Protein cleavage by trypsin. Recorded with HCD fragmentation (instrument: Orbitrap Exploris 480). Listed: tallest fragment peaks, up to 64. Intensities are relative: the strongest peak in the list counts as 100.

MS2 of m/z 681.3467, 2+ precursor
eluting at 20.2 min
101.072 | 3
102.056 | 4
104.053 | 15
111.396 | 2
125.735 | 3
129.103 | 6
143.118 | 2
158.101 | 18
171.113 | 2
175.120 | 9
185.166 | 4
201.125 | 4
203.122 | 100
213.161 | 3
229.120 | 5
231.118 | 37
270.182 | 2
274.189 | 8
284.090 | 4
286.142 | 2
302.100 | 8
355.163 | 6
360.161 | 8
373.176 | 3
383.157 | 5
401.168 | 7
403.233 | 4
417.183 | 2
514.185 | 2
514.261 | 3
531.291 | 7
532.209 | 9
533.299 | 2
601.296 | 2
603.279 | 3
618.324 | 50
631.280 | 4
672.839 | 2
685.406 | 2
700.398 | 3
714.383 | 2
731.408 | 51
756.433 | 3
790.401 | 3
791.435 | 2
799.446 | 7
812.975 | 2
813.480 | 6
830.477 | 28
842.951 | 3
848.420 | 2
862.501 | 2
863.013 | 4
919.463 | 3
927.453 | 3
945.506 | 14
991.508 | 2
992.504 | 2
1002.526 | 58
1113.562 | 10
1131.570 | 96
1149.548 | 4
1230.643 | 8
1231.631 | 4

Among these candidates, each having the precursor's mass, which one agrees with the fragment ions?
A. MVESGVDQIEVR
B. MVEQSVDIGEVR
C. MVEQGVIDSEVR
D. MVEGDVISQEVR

The answer is D.

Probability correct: 99%
Fragment matches:
175.120	y1
274.189	y2
403.233	y3
531.291	y4
618.324	y5
731.408	y6
830.477	y7
945.506	y8
1002.526	y9
1131.570	y10
1230.643	y11
231.118	b2
360.161	b3
417.183	b4
532.209	b5
631.280	b6
514.261	y4-NH3
601.296	y5-NH3
714.383	y6-NH3
1113.562	y10-H2O
203.122	a2
185.166	internal VI-CO
201.125	internal IS
213.161	internal VI
229.120	internal VE
284.090	internal EGD-H2O
286.142	internal VEG
302.100	internal EGD
401.168	internal VEGD
101.072	immonium Q
102.056	immonium E
104.053	immonium M